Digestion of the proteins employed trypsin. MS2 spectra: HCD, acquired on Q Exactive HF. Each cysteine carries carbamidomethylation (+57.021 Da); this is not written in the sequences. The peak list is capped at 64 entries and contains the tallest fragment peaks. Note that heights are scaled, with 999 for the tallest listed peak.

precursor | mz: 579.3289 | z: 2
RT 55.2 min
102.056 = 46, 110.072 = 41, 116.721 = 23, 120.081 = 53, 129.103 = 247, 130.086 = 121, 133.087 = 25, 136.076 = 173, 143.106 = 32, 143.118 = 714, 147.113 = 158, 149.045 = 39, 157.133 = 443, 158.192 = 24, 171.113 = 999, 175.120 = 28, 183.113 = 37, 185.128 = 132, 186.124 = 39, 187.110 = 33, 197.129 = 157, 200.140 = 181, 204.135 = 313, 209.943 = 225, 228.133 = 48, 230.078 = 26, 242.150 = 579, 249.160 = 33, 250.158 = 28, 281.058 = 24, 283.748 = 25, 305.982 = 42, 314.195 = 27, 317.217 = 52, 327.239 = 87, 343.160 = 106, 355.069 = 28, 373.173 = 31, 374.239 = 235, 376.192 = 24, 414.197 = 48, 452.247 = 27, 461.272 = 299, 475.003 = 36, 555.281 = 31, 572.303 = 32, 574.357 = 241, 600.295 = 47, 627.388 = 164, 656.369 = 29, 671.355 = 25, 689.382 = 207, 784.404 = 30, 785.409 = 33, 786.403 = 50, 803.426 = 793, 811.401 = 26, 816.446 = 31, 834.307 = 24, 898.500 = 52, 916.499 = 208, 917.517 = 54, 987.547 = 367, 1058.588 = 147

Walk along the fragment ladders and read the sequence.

The precursor, m/z 579.3289 with charge state 2+, has neutral mass 1156.643 Da.

y ions in order from the C-terminus, measured from water plus a proton (19.018):
y1 147.113: +128.095 = K
y2 204.135: +57.022 = G
y3 317.217: +113.082 = L/I
y4 374.239: +57.022 = G
y5 461.272: +87.033 = S
y6 574.357: +113.085 = L/I
y7 689.382: +115.025 = D
y8 803.426: +114.044 = N
y10 987.547: +184.121 = possibly A + L/I (order not shown)
y11 1058.588: +71.041 = A
What is left from the last y ion to MH+: 99.06 = V

b-ion series, N-terminus onward, starting at 1.007 (a proton):
b2 171.113: +170.106 = possibly A + V, or G + L/I (order not shown)
b3 242.150: +71.037 = A

b 242.150 plus y 803.426 differs from the neutral mass plus two protons by 113.08 = L/I

Spectrum assigned to VAAINDLSGIGK (calc. 1156.645 Da). The ladders do not distinguish L from I.

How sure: 99%
Marked peaks: 129.103 -> y1-H2O | 130.086 -> y1-NH3 | 143.118 -> a2 | 147.113 -> y1 | 157.133 -> int AI-CO | 171.113 -> b2 | 185.128 -> int AI | 186.124 -> y2-H2O | 187.110 -> y2-NH3 | 200.140 -> int IN-CO | 204.135 -> y2 | 228.133 -> int IN | 230.078 -> int ND | 242.150 -> b3 | 317.217 -> y3 | 343.160 -> int IND | 373.173 -> int DLSG | 374.239 -> y4 | 414.197 -> int AIND | 452.247 -> b5-NH3 | 461.272 -> y5 | 574.357 -> y6 | 689.382 -> y7 | 785.409 -> y8-H2O | 786.403 -> y8-NH3 | 803.426 -> y8 | 898.500 -> y9-H2O | 987.547 -> y10 | 1058.588 -> y11